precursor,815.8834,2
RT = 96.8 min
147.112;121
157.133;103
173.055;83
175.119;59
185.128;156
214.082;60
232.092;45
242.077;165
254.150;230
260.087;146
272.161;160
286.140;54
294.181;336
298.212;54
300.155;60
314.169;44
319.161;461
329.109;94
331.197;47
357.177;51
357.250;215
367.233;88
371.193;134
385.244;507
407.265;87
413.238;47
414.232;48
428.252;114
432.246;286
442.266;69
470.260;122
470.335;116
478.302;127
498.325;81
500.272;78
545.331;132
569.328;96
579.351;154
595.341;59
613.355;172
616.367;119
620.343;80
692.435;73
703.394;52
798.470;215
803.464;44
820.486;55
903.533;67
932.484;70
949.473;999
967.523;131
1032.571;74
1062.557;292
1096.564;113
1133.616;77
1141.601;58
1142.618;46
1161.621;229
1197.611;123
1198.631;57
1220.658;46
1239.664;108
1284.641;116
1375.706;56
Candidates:
- DGSSSTEM[Oxidation]QLTAIFK	99%
PTMs: oxidation on M8; Elemental formula: C68H111N17O27S; Calculated mass: 1629.7556 Da; Error: -2.1 ppm; Bonds covered: 13 of 14; Protein: Interphotoreceptor matrix proteoglycan 1 (IMPG1, Q17R60); Organism: Homo sapiens; Precursor neutral mass: 1629.752 Da; Order not shown by the fragments: D1-G2
Marked peaks: y1 (147.112), b2 (173.055), a3 (232.092), b3-H2O (242.077), b3 (260.087), y2 (294.181), b4-H2O (329.109), y3 (407.265), internal-QLTA (414.232), y4 (478.302), y5 (579.351), y6 (692.435), y7-NH3 (803.464), y7 (820.486), y8-CH4SO (903.533), y8 (967.523), y9-CH4SO (1032.571), y9 (1096.564), y10-CH4SO (1133.616), y10 (1197.611), y11 (1284.641)

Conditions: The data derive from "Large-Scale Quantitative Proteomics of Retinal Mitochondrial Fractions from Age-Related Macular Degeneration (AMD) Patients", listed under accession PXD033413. Source organism: Homo sapiens. Cleavage enzyme: trypsin. Measurements were performed with Orbitrap Fusion Lumos as the instrument.